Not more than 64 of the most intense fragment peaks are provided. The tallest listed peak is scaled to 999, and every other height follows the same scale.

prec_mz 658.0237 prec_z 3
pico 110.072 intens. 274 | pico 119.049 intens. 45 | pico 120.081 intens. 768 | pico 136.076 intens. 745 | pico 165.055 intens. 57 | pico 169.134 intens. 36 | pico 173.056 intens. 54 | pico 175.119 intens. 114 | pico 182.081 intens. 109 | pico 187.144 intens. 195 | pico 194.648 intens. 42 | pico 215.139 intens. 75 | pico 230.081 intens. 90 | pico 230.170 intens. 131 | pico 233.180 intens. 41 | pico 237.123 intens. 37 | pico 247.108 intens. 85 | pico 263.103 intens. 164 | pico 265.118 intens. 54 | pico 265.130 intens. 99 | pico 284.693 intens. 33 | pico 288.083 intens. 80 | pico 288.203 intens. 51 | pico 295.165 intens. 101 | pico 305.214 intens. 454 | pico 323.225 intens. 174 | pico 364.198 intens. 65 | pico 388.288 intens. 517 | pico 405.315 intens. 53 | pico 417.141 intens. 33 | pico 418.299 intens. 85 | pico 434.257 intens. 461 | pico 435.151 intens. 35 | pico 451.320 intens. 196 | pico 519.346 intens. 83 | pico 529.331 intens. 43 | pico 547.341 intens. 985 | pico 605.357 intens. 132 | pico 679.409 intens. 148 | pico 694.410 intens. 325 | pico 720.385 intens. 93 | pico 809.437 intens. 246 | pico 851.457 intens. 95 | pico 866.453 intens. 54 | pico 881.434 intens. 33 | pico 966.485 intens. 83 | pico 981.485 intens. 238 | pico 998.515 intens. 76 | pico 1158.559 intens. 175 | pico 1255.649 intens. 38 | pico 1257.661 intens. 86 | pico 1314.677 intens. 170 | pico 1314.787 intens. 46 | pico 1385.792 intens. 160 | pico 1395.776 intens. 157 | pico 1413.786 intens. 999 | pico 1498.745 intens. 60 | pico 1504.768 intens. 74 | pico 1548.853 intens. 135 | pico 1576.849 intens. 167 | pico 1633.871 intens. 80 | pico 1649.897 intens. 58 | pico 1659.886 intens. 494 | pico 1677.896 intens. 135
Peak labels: y1 at 182.081; y2 at 295.165; b1 at 434.257; b2 at 547.341; b3 at 694.410; b4 at 809.437; b5 at 866.453; b6 at 981.485; b7 at 1413.786; b8 at 1576.849; b9 at 1677.896; b2-H2O at 529.331; b7-H2O at 1395.776; b9-H2O at 1659.886; a2 at 519.346; a7 at 1385.792; a8 at 1548.853; a9 at 1649.897; internal DG at 173.056; internal TI-CO at 187.144; internal TI at 215.139; internal YT-CO at 237.123; internal YT-H2O at 247.108; internal FD at 263.103; internal YT at 265.118; internal DGD at 288.083; internal FDGD at 435.151; internal GDK[TMTpro] at 605.357; internal DGDK[TMTpro] at 720.385; F immonium at 120.081; Y immonium at 136.076; tag ion at 305.214
Putative peptide: [TMTpro]-EIFDGDK[TMTpro]YTIY
Reliability: firm
Molecular formula: C80[13C]14H140N14[15N]4O27
Precursor mass error: +0.3 ppm
Matched intensity: 71%
Bonds covered: 10 of 10
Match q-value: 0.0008
Protein: Titin (TTN, A0A9F5I8Y1)
Residues: 4732-4742
Organism: Python bivittatus
Measured neutral mass: 1971.049 Da
Termini: one end was not made by the enzyme
Residues the ladder does not order: none

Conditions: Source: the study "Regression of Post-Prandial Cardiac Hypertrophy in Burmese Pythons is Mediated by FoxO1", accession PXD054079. Sample species: Python bivittatus. Recorded for this sample: material: heart ventricle tissue; mixed: pooled feeding timepoints (TMT multiplex). The protein sample was treated with trypsin for digestion. For these measurements the instrument was Q Exactive HF-X. These are deconvoluted peaks, so an ion of higher charge, the precursor included, can appear at its 1+ m/z.